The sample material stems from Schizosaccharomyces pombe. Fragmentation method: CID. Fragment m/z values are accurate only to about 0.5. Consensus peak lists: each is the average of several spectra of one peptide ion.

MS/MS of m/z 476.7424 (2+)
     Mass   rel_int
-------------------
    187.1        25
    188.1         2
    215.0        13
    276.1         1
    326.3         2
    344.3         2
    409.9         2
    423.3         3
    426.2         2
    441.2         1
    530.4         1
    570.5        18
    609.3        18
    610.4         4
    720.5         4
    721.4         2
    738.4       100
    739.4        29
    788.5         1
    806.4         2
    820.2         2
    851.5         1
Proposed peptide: TLEWFEK
Estimated probability: 0.99
Modifications: none; Calculated monoisotopic mass: 951.4702 Da; Intensity explained: 87%; Backbone bonds with an ion: 5 of 6; Protein: Orotidine 5'-phosphate decarboxylase (ura4, P14965); Position in protein: 167-173; Stretches of unproven order: F5-E6
Peak annotations: 423.3 (y3), 609.3 (y4), 738.4 (y5), 426.2 (y6(2+)), 215.0 (b2), 344.3 (b3), 530.4 (b4), 806.4 (b6), 720.5 (y5-H2O), 187.1 (a2), 610.4 (y4 isotope), 739.4 (y5 isotope)